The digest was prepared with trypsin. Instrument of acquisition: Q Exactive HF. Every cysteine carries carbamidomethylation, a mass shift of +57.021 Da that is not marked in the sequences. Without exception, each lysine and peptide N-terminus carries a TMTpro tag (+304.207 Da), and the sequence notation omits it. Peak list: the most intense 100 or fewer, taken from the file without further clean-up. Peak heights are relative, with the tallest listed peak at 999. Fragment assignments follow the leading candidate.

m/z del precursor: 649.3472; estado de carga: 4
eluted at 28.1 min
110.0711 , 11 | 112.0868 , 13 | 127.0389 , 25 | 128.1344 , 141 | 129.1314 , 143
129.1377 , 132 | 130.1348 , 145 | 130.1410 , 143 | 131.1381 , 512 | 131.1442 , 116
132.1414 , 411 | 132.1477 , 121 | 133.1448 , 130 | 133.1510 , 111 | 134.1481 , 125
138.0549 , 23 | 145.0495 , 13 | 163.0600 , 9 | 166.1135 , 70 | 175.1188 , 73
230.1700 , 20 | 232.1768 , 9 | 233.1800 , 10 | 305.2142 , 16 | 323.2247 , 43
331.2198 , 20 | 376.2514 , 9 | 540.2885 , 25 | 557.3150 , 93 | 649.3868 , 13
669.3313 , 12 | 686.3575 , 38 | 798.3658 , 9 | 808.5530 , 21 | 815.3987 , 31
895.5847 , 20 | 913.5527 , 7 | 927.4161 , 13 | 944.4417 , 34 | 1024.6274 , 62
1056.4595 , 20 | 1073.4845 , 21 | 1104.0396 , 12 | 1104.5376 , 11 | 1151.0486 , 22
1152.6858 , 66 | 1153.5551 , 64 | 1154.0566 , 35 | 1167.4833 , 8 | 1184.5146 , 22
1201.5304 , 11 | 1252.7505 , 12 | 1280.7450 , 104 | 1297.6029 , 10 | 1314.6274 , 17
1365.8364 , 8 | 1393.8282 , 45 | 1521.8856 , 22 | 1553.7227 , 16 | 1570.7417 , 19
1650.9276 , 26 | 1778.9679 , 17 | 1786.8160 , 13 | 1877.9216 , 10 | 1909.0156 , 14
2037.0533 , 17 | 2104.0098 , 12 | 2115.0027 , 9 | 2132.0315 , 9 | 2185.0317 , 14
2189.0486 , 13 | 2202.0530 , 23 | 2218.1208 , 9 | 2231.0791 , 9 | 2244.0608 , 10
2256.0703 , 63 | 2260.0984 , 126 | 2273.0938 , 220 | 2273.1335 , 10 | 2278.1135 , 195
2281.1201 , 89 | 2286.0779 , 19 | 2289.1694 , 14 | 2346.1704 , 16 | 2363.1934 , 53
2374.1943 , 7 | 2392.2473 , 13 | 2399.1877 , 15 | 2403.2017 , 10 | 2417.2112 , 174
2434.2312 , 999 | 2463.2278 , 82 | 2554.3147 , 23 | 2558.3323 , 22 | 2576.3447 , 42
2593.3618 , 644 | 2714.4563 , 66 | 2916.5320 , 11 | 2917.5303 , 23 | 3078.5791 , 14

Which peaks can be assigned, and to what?
175.1188 y1
331.2198 y2
166.1135 y2 2+
557.3150 y4
686.3575 y5
815.3987 y6
944.4417 y7
1073.4845 y8
1314.6274 y10
1570.7417 y12
1786.8160 y14
376.2514 b1
808.5530 b2
895.5847 b3
1024.6274 b4
1152.6858 b5
1280.7450 b6
1393.8282 b7
1521.8856 b8
1650.9276 b9
1909.0156 b11
540.2885 y4-NH3
669.3313 y5-NH3
798.3658 y6-NH3
927.4161 y7-NH3
1056.4595 y8-NH3
1184.5146 y9-NH3
1297.6029 y10-NH3
1553.7227 y12-NH3
1252.7505 a6
1365.8364 a7
649.3868 internal KSE
112.0868 immonium R-NH3
305.2142 tag ion
128.1344 reporter ion
129.1314 reporter ion
129.1377 reporter ion
130.1348 reporter ion
130.1410 reporter ion
131.1381 reporter ion
131.1442 reporter ion
132.1414 reporter ion
132.1477 reporter ion
133.1448 reporter ion
133.1510 reporter ion
134.1481 reporter ion

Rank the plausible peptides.
AKSEQQLQEEEEPERR - 99%